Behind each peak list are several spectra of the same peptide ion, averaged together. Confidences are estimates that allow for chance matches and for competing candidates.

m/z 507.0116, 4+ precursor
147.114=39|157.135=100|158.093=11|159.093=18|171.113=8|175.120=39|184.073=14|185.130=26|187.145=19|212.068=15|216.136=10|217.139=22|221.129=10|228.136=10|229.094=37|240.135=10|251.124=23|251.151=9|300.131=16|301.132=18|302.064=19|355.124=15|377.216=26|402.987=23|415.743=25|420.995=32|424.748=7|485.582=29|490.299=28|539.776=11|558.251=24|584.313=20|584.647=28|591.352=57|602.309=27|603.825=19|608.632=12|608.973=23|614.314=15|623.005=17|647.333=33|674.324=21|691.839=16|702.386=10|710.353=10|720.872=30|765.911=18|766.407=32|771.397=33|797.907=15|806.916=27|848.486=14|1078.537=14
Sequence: ALNNATFSKDDEKTITTR (secure, 99%)
Formula: C85H141N25O32
Monoisotopic mass: 2024.0174 Da
Cleavages seen: 12 of 17
Residues whose order the peaks leave open: A1-L2, E12-K13
Peaks accounted for: 157.14 [a2] | 158.09 [y1-NH3] | 175.12 [y1] | 185.13 [b2] | 216.14 [internal-SK] | 228.14 [internal-LN] | 229.09 [internal-NN] | 300.13 [internal-NNA] | 377.22 [y3] | 415.74 [y7-H2O^2] | 424.75 [y7^2] | 490.30 [y4] | 539.78 [y9^2] | 591.35 [y5] | 603.83 [y10^2] | 614.31 [y16^3] | 647.33 [y11^2] | 720.87 [y12^2] | 771.40 [y13^2] | 797.91 [y14-H2O^2] | 806.92 [y14^2] | 848.49 [y7] | 1078.54 [y9]

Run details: The material is from Escherichia coli. Tandem mass spectra were obtained by HCD.